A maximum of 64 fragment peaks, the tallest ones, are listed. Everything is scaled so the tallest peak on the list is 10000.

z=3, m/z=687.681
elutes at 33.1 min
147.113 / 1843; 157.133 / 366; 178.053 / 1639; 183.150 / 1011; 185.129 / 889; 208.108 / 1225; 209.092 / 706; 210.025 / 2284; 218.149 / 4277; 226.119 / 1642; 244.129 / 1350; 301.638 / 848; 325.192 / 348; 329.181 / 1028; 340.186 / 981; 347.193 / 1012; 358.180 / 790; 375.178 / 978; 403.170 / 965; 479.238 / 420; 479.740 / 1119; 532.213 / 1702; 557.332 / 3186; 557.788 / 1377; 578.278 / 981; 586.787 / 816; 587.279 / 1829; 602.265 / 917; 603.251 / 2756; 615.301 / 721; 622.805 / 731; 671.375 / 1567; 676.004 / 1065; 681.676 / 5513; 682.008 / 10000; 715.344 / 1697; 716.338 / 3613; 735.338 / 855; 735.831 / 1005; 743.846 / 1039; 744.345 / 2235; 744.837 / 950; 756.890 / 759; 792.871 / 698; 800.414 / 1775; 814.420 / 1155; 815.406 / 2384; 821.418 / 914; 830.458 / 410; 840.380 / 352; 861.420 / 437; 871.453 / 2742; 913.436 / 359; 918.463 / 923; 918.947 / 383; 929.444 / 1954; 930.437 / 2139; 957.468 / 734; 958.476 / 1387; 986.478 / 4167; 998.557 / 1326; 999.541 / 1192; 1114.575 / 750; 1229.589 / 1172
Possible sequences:
1. QPGHEALVDKDAENPLEAK - 99%
Modified residues: none | Calculated mass: 2060.0174 Da | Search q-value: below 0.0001 | Protein's organism: Amycolatopsis mediterranei | Observed mass: 2060.021 Da | Stretches of unproven order: Q1-P2, G3-H4, A6-V8, P15-L16
Labelled peaks: 147.113 is y1 +K, 218.149 is y2 +A, 347.193 is y3 +E, 557.332 is y5 +PL, 671.375 is y6 +N, 800.414 is y7 +E, 871.453 is y8 +A, 986.478 is y9 +D, 1114.575 is y10 +K, 557.788 is y10++, 1229.589 is y11 +D, 615.301 is y11++, 756.890 is y14++ +ALV, 821.418 is y15++ +E, 918.463 is y17++ +GH, 226.119 is b2 +QP, 329.181 is y3-H2O, 958.476 is y18-NH3++, 208.108 is b2-H2O, 209.092 is b2-NH3, 403.170 is b4-NH3, 532.213 is b5-NH3, 602.265 is b6-H2O, 603.251 is b6-NH3, 301.638 is b6-H2O++, 715.344 is b7-H2O, 716.338 is b7-NH3, 358.180 is b7-H2O++, 814.420 is b8-H2O, 815.406 is b8-NH3, 929.444 is b9-H2O, 930.437 is b9-NH3, 586.787 is b11-H2O++, 587.279 is b11-NH3++, 622.805 is b12-NH3++, 743.846 is b14-H2O++, 744.345 is b14-NH3++, 792.871 is b15-NH3++, 913.436 is b17-H2O++, 681.676 is prec-H2O+++, 682.008 is prec-NH3+++, 157.133 is int AL-CO, 185.129 is int AL, 244.129 is int DK, 340.186 is int PLE

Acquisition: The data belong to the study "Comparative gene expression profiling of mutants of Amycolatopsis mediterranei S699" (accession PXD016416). The sample was sourced from Amycolatopsis mediterranei S699. The sample: material: cells. Proteolysis was carried out with trypsin. Data were collected on Q Exactive.